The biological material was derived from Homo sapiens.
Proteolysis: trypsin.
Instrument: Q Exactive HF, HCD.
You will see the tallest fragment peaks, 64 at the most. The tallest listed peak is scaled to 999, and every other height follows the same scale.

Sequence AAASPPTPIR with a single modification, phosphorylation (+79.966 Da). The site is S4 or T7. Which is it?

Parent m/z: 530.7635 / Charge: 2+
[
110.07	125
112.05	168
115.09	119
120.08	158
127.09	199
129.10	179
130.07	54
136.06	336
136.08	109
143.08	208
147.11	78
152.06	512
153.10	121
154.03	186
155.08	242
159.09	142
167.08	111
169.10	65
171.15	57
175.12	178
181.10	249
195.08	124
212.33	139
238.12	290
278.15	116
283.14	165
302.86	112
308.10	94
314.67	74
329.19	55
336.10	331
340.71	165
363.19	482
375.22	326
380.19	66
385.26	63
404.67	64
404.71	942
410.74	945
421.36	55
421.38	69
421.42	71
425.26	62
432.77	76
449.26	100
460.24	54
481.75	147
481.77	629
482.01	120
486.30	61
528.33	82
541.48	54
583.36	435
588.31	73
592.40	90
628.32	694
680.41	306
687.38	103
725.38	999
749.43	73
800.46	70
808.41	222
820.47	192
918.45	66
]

y6++ at 340.71, y5 at 583.36 and y6 at 680.41 can be explained by S4 but not by T7. The peptide is AAAS(+79.97)PPTPIR, with the modification on S4.

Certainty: firm
Peak annotations: {"a2": 115.09, "b2": 143.08, "y1": 175.12, "b4-H3PO4": 283.14, "int(AS(+79.97)P)": 336.10, "y6++": 340.71, "y7-H3PO4++": 375.22, "b5-H3PO4": 380.19, "y3": 385.26, "y8-H3PO4++": 410.74, "parent-H3PO4++": 481.77, "y4": 486.30, "y5": 583.36, "y6": 680.41, "y7-H3PO4": 749.43, "y8-H3PO4": 820.47, "y8": 918.45}